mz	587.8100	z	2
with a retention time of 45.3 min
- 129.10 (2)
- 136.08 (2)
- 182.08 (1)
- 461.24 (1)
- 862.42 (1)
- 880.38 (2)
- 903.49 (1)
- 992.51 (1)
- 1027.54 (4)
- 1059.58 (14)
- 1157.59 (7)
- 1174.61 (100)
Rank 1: DRYLRPHAF
Certainty: good
Modified residues: none; Chemical formula: C54H79N17O13; Monoisotopic mass: 1173.6043 Da; Precursor mass error: +1.0 ppm; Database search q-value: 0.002; Taxon: Homo sapiens; Order not shown by the fragments: Y3-F9
Explained peaks:
mz,ion
903.49,y(7)+
1059.58,y(8)+
461.24,b(7)-NH3++
992.51,b(8)-NH3+
1174.61,precursor+
136.08,immonium Y

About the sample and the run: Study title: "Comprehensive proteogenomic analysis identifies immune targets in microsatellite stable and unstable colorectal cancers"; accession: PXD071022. The sample analysed here came from Homo sapiens. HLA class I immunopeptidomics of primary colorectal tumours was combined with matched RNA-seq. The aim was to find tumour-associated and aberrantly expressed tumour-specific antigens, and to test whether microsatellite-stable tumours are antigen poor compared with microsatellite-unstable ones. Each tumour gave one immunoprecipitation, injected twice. Experimental condition: material: primary tumor tissue (colon); clinical group: colorectal adenocarcinoma; extract: HLA class I peptides (W6/32 immunoprecipitation). The analysis was done without digesting the sample with a protease. Acquisition instrument: Orbitrap Ascend.